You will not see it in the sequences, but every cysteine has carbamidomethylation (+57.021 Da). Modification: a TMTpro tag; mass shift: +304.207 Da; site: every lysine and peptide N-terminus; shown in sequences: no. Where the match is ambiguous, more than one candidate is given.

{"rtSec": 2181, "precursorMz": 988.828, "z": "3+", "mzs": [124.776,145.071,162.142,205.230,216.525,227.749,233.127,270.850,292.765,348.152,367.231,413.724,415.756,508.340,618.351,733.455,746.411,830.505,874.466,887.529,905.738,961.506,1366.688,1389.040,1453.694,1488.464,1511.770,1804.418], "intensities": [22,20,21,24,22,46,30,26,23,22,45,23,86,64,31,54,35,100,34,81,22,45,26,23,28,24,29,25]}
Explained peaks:
- y2 +GK, 508.340
- y4 +PQ, 733.455
- y4++, 367.231
- y5 +P, 830.505
- y5++, 415.756
- y6 +G, 887.529
- y11, 1511.770
- b3 +QGQ, 618.351
- b4 +Q, 746.411
- b5 +Q, 874.466
- b6 +S, 961.506
- b9 +YNQ, 1366.688
- b10 +S, 1453.694
- internal SPY, 348.152
Candidate peptides: {"QGQQQSYNQSPYSNYGPPQGK": "99%"}
Modified residues: only the fixed ones
Formula: C117[13C]14H196N32[15N]4O42
Theoretical neutral mass: 2963.4659 Da
Bonds covered: 10 of 20
Protein: Interleukin enhancer-binding factor 3 (ILF3, Q12906)
Position in protein: 753-773
Taxon: Homo sapiens
Peptide ends: one end was not made by the enzyme
Order not shown by the fragments: Q1-Q3, Y7-Q9, P11-Y15, P18-Q19, G20-K21

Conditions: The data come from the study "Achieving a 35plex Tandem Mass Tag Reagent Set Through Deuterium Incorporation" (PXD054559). Derived from Homo sapiens. Conditions of this sample: material: cells. Digestion protease: trypsin. The fragmentation method was HCD.